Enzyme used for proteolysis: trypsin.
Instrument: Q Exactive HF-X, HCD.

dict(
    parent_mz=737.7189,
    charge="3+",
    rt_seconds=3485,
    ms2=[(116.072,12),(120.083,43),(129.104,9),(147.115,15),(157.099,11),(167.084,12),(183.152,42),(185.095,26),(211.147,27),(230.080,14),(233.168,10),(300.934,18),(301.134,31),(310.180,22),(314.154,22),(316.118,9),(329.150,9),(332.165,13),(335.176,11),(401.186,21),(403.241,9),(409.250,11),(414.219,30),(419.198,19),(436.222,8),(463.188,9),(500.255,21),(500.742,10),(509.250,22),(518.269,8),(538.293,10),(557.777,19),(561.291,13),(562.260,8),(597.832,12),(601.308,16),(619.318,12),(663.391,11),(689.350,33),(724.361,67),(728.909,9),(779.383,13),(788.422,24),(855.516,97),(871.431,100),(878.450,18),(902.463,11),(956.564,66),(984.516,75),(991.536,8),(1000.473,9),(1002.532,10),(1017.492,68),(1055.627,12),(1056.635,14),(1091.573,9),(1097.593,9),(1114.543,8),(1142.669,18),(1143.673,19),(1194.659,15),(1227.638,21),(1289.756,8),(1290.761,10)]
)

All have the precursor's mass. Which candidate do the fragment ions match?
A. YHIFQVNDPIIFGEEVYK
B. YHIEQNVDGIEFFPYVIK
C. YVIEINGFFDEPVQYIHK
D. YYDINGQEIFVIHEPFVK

Answer: A

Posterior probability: 0.99
Fragment annotation:
147.12 y1
310.18 y2
409.25 y3
538.29 y4
724.36 y6
871.43 y7
436.22 y7^2+
984.52 y8
1097.59 y9
1194.66 y10
597.83 y10^2+
301.13 b2
414.22 b3
561.29 b4
689.35 b5
788.42 b6
902.46 b7
1017.49 b8
509.25 b8^2+
1114.54 b9
557.78 b9^2+
1227.64 b10
129.10 y1-H2O
1000.47 b8-NH3
183.15 PI-CO internal
211.15 PI internal
230.08 ND internal
316.12 GEE internal
329.15 VND internal
463.19 FGEE internal
120.08 immonium F